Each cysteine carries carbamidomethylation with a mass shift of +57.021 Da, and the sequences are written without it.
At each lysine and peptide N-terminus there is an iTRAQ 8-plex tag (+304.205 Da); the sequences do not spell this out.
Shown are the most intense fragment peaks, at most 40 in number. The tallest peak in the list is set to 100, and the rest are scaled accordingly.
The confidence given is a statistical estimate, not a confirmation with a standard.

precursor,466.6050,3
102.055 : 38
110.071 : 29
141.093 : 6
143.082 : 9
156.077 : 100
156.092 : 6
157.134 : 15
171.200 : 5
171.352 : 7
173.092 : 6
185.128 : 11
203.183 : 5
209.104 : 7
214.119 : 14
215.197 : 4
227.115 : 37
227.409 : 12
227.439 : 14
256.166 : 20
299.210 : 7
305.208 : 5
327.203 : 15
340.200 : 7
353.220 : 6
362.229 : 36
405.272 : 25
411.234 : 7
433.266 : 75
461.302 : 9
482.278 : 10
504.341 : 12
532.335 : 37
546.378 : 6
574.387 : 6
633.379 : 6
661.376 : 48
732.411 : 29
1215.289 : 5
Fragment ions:
156.08 → y1+ +H
227.12 → y2+ +A
340.20 → y3+ +L
411.23 → y4+ +A
482.28 → y5+ +A
362.23 → b1+ +G
433.27 → b2+ +A
532.34 → b3+ +V
661.38 → b4+ +E
732.41 → b5+ +A
209.10 → y2-H2O+
405.27 → a2+
504.34 → a3+
143.08 → internal-AA
157.13 → internal-AL-CO
185.13 → internal-AL
214.12 → internal-AAA
256.17 → internal-ALA
327.20 → internal-ALAA
102.06 → imm E
110.07 → imm H
Candidate sequences:
1. GAVEALAAALAH (prob. 99%)
Modified residues: only the fixed ones
Molecular formula: C55[13C]7H104N17[15N]O18
Precursor error: -3.5 ppm
Backbone bonds with an ion: 10 of 11
Protein match: Nucleolar RNA helicase 2 (DDX21, A0A452DKJ9)
Position in protein: 577-588
Protein's organism: Capra hircus
Precursor neutral mass: 1396.793 Da
Cleavage: one end was not made by the enzyme

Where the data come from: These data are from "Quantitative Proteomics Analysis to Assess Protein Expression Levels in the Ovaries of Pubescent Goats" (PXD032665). The sample analysed here came from Capra hircus. Digestion was done with trypsin. Acquired on Q Exactive HF.